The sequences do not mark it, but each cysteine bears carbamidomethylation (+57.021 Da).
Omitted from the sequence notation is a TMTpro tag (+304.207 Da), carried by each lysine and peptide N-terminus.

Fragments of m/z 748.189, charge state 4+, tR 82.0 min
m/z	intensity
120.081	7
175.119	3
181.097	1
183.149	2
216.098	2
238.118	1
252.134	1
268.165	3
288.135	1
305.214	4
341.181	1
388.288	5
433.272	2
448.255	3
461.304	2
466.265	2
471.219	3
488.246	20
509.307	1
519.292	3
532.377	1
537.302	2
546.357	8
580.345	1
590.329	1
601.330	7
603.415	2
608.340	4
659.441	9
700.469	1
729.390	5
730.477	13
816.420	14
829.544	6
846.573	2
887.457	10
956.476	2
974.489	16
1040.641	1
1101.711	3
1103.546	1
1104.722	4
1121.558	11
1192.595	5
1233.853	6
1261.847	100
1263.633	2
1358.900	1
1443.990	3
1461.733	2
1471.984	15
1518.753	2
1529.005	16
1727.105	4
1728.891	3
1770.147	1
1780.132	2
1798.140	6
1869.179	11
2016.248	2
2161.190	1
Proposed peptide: GALLAVKPLGPTAAFSASQIPSER
Posterior probability: 99%
Competing matches: none found
Modified residues: only the fixed ones
Calculated monoisotopic mass: 2988.7257 Da
Backbone bonds with an ion: 19 of 23
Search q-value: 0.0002
Neutral mass: 2988.727 Da
Stretches of unproven order: G1-A2, P11-T12, P21-E23
Assigned peaks: immonium F (120.081), y1+ (175.119), internal SQ (216.098), internal PLG (268.165), tag ion (305.214), internal PTAA (341.181), b2+ (433.272), internal PLGPT (466.265), y4-NH3+ (471.219), y4+ (488.246), internal VK (532.377), internal PLGPTA (537.302), b3+ (546.357), y5+ (601.330), internal AVK (603.415), b4+ (659.441), internal AVKP (700.469), y6+ (729.390), b5+ (730.477), y7+ (816.420), b6+ (829.544), y8+ (887.457), y9-H2O+ (956.476), y9+ (974.489), y10-H2O+ (1103.546), y10+ (1121.558), y11+ (1192.595), a7+ (1233.853), b7+ (1261.847), y12+ (1263.633), b8+ (1358.900), a9+ (1443.990), y14+ (1461.733), b9+ (1471.984), y15+ (1518.753), b10+ (1529.005), b12+ (1727.105), y17+ (1728.891), a13+ (1770.147), b13-H2O+ (1780.132), b13+ (1798.140), b14+ (1869.179), b15+ (2016.248), y18+ (2161.190)

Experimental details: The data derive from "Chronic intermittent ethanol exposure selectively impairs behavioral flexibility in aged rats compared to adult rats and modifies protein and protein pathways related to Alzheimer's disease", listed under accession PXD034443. The material is from Rattus norvegicus. The sample: material: hippocampus; time: aged (70 weeks old at start); tmt mix: ethanol gavage and water gavage rats; fraction: 23. Enzyme: trypsin. Analysis was carried out on Q Exactive HF.